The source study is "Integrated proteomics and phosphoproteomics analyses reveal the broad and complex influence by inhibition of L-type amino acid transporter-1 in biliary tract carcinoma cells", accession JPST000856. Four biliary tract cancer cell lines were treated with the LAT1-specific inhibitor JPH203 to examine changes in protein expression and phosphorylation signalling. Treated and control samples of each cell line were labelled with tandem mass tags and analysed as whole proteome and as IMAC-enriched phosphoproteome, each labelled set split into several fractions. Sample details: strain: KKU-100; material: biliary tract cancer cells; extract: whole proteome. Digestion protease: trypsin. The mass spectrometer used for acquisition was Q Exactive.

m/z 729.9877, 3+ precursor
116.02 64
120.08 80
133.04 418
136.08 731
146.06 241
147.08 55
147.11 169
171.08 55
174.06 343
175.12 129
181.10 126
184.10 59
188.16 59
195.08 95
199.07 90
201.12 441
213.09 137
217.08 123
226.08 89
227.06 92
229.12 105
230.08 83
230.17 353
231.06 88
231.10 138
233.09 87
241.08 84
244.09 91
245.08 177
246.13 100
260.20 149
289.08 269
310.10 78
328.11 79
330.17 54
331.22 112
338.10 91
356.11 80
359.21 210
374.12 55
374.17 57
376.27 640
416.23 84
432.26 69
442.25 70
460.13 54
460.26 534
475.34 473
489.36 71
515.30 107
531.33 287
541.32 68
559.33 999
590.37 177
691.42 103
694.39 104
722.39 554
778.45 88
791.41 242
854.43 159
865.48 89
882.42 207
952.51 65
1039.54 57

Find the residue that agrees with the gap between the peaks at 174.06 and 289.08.
The spacing of 115.02 matches aspartate (D), whose residue mass is 115.03.

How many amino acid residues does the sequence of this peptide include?
Residue count: 17.

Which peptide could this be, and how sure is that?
{"(ac)-MDIEDEENMSSSSTDVK(tmt)": "very high, 99%"}

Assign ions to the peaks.
376.27 y1 | 475.34 y2 | 230.17 whole tag | 174.06 b1 | 289.08 b2 | 146.06 a1 | 590.37 y3 | 691.42 y4 | 865.48 y6 | 778.45 y5 | 356.11 internal EDE-H2O | 952.51 y7 | 374.17 a3 | 1039.54 y8 | 374.12 internal EDE